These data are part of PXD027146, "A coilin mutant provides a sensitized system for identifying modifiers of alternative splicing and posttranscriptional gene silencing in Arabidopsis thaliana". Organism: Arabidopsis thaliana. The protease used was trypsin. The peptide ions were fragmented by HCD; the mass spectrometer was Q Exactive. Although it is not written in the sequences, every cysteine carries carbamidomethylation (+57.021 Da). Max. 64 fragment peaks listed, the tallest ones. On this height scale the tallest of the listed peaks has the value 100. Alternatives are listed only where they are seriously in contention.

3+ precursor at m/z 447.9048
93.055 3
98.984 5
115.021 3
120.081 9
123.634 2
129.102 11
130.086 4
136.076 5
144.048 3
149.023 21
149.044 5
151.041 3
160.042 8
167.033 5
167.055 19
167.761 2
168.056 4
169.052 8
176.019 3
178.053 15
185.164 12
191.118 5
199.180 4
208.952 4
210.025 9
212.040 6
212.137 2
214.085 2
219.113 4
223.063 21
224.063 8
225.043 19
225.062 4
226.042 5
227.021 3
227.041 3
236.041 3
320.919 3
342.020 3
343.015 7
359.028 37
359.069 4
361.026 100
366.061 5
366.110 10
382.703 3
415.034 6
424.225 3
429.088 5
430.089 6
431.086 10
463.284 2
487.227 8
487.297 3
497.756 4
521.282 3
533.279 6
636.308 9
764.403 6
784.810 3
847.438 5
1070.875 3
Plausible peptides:
* LVAFM[Oxidation]KDFQAR	0.90
Mods: oxidation on M5
Mass error: +1.1 ppm
Bonds covered: 3 of 10
Labelled peaks:
93.055 3 ?
98.984 5 ?
115.021 3 ?
120.081 9 imm. F
123.634 2 ?
129.102 11 ?
130.086 4 ?
136.076 5 ?
144.048 3 ?
149.023 21 ?
149.044 5 ?
151.041 3 ?
160.042 8 ?
167.033 5 ?
167.055 19 ?
167.761 2 ?
168.056 4 ?
169.052 8 ?
176.019 3 ?
178.053 15 ?
185.164 12 a2
191.118 5 ?
199.180 4 ?
208.952 4 ?
210.025 9 ?
212.040 6 ?
212.137 2 ?
214.085 2 ?
219.113 4 ?
223.063 21 ?
224.063 8 ?
225.043 19 ?
225.062 4 ?
226.042 5 ?
227.021 3 ?
227.041 3 ?
236.041 3 ?
320.919 3 ?
342.020 3 ?
343.015 7 ?
359.028 37 ?
359.069 4 ?
361.026 100 ?
366.061 5 ?
366.110 10 ?
382.703 3 y6²⁺
415.034 6 ?
424.225 3 ?
429.088 5 ?
430.089 6 ?
431.086 10 ?
463.284 2 ?
487.227 8 ?
487.297 3 ?
497.756 4 ?
521.282 3 y4
533.279 6 ?
636.308 9 y5
764.403 6 y6
784.810 3 ?
847.438 5 y7-CH4SO
1070.875 3 ?